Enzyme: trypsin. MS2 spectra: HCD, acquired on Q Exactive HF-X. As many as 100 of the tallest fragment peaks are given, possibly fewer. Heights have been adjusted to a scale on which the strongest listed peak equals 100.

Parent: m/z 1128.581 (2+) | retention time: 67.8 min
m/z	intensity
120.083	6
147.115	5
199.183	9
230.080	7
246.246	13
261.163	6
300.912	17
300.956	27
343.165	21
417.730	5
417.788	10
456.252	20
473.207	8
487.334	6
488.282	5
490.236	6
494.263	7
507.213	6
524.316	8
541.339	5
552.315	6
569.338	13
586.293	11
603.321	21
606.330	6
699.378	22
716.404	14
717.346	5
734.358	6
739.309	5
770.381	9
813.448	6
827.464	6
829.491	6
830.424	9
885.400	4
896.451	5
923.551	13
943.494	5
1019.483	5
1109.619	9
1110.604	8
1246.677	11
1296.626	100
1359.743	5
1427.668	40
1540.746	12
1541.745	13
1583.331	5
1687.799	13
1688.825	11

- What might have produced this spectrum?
  IIDNLFLMPSNIDFEEFAK (secure, 99%)

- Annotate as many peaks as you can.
  120.08: F immonium, 147.12: y1, 199.18: a2, 230.08: internal DN, 261.16: internal LF, 343.17: internal IDN, 456.25: b4, 490.24: internal DNLF, 494.26: y4, 541.34: a5, 552.32: b5-NH3, 569.34: b5, 699.38: b6-NH3, 716.40: b6, 770.38: y6, 829.49: b7, 885.40: y7, 943.49: b8-NH3, 1296.63: y11, 1427.67: y12, 1540.75: y13, 1541.75: y13 M+1, 1687.80: y14

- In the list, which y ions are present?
  y1, y4, y6, y7, y11, y12, y13 and y14.

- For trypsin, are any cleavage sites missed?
  None.

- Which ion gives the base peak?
  The identity of the m/z 1296.626 peak is y11: the last 11 residues (PSNIDFEEFAK), charge 1+.

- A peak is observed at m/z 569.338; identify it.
  The signal at m/z 569.338 corresponds to b5, namely the first 5 residues (IIDNL), charge 1+.